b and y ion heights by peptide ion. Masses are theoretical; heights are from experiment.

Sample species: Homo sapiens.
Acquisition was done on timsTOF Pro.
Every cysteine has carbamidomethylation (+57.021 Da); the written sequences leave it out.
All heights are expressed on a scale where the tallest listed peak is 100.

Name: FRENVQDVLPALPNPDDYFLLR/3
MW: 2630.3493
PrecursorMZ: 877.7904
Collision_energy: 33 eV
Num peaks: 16
445.212 60 b7²⁺
494.746 55 b8²⁺
551.288 88 b9²⁺
599.814 100 b10²⁺
625.314 100 y10²⁺
646.331 55 b5
740.401 93 b13²⁺
765.901 77 y13²⁺
822.443 55 y14²⁺
889.416 17 b7
941.473 96 y7
988.485 73 b8
1038.526 55 y8
1101.569 26 b9
1152.568 38 y9
1249.621 8 y10

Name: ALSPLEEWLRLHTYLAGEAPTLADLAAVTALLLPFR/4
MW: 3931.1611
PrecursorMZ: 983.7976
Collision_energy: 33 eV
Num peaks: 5
419.240 100 y3
532.324 93 y4
645.408 38 y5
758.492 42 y6
829.529 22 y7

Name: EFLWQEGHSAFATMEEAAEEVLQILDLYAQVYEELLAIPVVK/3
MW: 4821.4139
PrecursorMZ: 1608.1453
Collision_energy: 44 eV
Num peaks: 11
442.302 52 y4
555.386 51 y5
626.424 49 y6
739.508 34 y7
852.592 26 y8
981.634 27 y9
1110.677 55 y10
1197.023 88 b21²⁺
1253.565 72 b22²⁺
1273.740 70 y11
1374.136 100 b24²⁺

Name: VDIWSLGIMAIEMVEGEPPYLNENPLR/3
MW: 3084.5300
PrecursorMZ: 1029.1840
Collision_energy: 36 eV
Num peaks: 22
215.103 29 b2
328.187 48 b3
499.299 50 y4
514.266 36 b4
601.298 41 b5
606.822 100 y10²⁺
671.344 52 y11²⁺
699.854 6 y12²⁺
714.382 33 b6
742.384 25 y6
771.404 48 b7
855.468 43 y7
884.488 25 b8
943.951 28 y16²⁺
1018.532 16 y8
1086.565 34 b10
1101.532 25 y19²⁺
1115.584 19 y9
1199.649 20 b11
1212.637 41 y10
1328.692 9 b12
1341.680 17 y11

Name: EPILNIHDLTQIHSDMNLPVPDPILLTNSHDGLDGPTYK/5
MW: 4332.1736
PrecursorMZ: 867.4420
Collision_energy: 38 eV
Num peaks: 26
453.271 32 b4
508.277 32 y4
565.298 21 y5
567.314 34 b5
595.278 14 y11²⁺
652.299 34 y12²⁺
680.325 40 y6
680.398 40 b6
702.823 59 y13²⁺
759.365 36 y14²⁺
793.409 19 y7
815.907 44 y15²⁺
817.457 31 b7
850.430 33 y8
863.942 26 b15²⁺
872.449 47 y16²⁺
920.976 49 y17²⁺
978.489 38 y18²⁺
986.483 47 b17²⁺
1027.016 51 y19²⁺
1043.025 100 b18²⁺
1076.550 27 y20²⁺
1091.552 43 b19²⁺
1102.516 22 y10
1125.076 51 y21²⁺
1141.086 21 b20²⁺

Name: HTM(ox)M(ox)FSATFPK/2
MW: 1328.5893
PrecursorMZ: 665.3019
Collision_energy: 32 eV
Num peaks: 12
239.114 61 b2
244.166 68 y2
386.149 66 b3
391.234 100 y3
533.185 47 b4
680.253 38 b5
767.285 50 b6
797.419 36 y7
838.322 33 b7
939.370 20 b8
1086.438 51 b9
1091.490 53 y9